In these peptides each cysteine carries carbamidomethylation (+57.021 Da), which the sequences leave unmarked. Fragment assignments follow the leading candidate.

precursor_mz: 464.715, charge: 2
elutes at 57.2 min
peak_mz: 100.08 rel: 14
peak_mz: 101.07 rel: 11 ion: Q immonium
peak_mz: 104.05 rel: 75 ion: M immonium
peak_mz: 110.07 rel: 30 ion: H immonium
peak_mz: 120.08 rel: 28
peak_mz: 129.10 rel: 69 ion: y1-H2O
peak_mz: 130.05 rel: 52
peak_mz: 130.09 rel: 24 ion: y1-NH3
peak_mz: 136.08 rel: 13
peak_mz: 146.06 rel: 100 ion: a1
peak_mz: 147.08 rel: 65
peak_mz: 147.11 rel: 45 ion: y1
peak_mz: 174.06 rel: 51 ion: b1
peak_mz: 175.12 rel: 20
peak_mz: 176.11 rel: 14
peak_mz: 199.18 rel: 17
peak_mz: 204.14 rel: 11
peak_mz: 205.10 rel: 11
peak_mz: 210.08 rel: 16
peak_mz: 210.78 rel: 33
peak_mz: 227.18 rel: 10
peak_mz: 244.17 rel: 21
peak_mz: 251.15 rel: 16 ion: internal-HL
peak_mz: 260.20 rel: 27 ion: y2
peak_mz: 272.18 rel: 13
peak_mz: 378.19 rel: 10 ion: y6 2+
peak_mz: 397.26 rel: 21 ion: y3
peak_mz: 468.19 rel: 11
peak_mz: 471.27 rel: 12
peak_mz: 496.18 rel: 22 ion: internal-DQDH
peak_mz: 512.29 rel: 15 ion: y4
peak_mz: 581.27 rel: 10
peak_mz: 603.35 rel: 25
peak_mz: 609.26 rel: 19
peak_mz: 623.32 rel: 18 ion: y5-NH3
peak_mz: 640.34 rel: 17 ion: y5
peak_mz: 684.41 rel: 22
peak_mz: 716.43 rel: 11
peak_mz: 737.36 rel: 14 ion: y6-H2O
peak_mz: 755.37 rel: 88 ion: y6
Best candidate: (ac)-MDQDHLK
Estimated confidence: 99%
Molecular formula: C38H61N11O14S | Bonds covered: 6 of 6 | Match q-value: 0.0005 | Protein: Dihydroorotate dehydrogenase (quinone), mitochondrial (Dhod, P32748)

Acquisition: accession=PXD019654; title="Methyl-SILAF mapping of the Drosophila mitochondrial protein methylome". The analysed material came from Drosophila melanogaster. Peptides were produced with trypsin as the protease. The spectra were recorded with HCD fragmentation.